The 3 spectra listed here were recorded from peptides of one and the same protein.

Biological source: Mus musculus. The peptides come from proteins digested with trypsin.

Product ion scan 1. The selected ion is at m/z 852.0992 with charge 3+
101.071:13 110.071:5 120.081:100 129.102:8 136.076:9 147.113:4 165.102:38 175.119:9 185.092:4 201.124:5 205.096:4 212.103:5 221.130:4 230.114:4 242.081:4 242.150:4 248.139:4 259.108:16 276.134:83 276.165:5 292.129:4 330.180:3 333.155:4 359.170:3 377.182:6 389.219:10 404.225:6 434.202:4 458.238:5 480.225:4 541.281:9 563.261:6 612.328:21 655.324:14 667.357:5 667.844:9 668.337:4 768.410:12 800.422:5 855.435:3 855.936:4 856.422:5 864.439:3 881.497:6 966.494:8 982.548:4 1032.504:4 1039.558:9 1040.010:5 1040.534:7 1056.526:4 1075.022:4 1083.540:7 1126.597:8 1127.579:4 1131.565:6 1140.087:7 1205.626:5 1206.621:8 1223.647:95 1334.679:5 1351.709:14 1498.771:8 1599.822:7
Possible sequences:
1. FQLSFGFQTFQPSGTLLNHQTR - confident, 99%
Labelled peaks: y1+ = 175.12 | y2+ = 276.17 | y3+ = 404.23 | y4+ = 541.28 | y5+ = 655.32 | y6+ = 768.41 | y7+ = 881.50 | y8+ = 982.55 | y9+ = 1039.56 | y10+ = 1126.60 | y11+ = 1223.65 | y11++ = 612.33 | y12+ = 1351.71 | y13+ = 1498.77 | y14+ = 1599.82 | y14++ = 800.42 | y15++ = 864.44 | y17++ = 966.49 | y18++ = 1040.01 | y19++ = 1083.54 | b2+ = 276.13 | b3+ = 389.22 | b9+ = 1056.53 | b20++ = 1140.09 | y11-H2O+ = 1205.63 | y11-NH3+ = 1206.62 | y12-NH3+ = 1334.68 | y12-H2O++ = 667.36 | y12-NH3++ = 667.84 | y15-H2O++ = 855.44 | y15-NH3++ = 855.94 | y19-NH3++ = 1075.02 | b2-NH3+ = 259.11 | b4-H2O+ = 458.24 | b20-NH3++ = 1131.57 | a2+ = 248.14 | internal PS = 185.09 | internal LS = 201.12 | internal FG = 205.10 | internal QT-H2O = 212.10 | internal QT = 230.11 | internal QL = 242.15 | internal SFG = 292.13 | internal GFQ = 333.16 | internal FQT-H2O = 359.17 | internal FQT = 377.18 | internal GFQT = 434.20 | internal FGFQ = 480.23 | imm Q = 101.07 | imm H = 110.07 | imm F = 120.08

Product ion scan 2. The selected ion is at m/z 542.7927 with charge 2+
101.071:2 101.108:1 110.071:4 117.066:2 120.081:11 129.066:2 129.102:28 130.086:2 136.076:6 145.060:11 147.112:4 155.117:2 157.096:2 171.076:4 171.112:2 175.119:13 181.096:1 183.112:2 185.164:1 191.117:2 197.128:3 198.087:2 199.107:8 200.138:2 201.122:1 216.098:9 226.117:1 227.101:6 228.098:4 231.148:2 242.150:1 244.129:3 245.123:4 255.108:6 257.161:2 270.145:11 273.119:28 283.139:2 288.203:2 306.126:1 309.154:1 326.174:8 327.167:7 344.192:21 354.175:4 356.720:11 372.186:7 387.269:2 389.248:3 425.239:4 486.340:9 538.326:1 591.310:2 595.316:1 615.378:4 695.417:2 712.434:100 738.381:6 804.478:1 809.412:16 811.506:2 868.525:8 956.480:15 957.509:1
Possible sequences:
1. KFAFSDTLR - confident, 99%
Labelled peaks: y1+ = 175.12 | y2+ = 288.20 | y3+ = 389.25 | y5+ = 591.31 | y6+ = 738.38 | y7+ = 809.41 | y8+ = 956.48 | y4-NH3++ = 244.13 | a1+ = 101.11 | imm F = 120.08
Probable second peptide in the scan: SGAGVPEVVLR (2+, m/z 542.31): b2+ = 145.06 | b3+ = 216.10 | b4+ = 273.12 | b5+ = 372.19 | y3+ = 387.27 | y4+ = 486.34 | y5+ = 615.38 | y6+ = 712.43 | y7+ = 811.51 | y8+ = 868.53

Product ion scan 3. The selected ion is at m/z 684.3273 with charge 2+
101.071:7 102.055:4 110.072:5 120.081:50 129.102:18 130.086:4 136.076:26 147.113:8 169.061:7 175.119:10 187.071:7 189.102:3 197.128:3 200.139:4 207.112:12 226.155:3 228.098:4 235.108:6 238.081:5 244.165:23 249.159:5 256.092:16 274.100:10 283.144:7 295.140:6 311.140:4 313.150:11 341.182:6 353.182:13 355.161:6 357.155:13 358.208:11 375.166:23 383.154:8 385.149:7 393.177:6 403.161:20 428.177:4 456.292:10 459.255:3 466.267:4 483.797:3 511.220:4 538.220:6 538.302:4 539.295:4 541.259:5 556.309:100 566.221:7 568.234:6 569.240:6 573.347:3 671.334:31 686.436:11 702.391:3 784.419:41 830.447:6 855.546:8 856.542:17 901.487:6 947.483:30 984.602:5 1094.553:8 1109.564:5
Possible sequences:
1. EGSFYLDPTNPK - confident, 99%
Labelled peaks: y1+ = 147.11 | y2+ = 244.17 | y3+ = 358.21 | y4+ = 459.26 | y5+ = 556.31 | y6+ = 671.33 | y7+ = 784.42 | y8+ = 947.48 | y9+ = 1094.55 | b2+ = 187.07 | b3+ = 274.10 | y1-H2O+ = 129.10 | y1-NH3+ = 130.09 | y2-H2O+ = 226.16 | y3-NH3+ = 341.18 | y5-H2O+ = 538.30 | b2-H2O+ = 169.06 | b3-H2O+ = 256.09 | b4-H2O+ = 403.16 | b5-H2O+ = 566.22 | a1+ = 102.06 | internal SF-CO = 207.11 | internal SF = 235.11 | internal FY-CO = 283.14 | internal PTN-H2O = 295.14 | internal FY = 311.14 | internal PTN = 313.15 | internal DPTN = 428.18 | imm F = 120.08 | imm Y = 136.08

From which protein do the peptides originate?
Laminin subunit alpha-3 (Lama3, Q61789).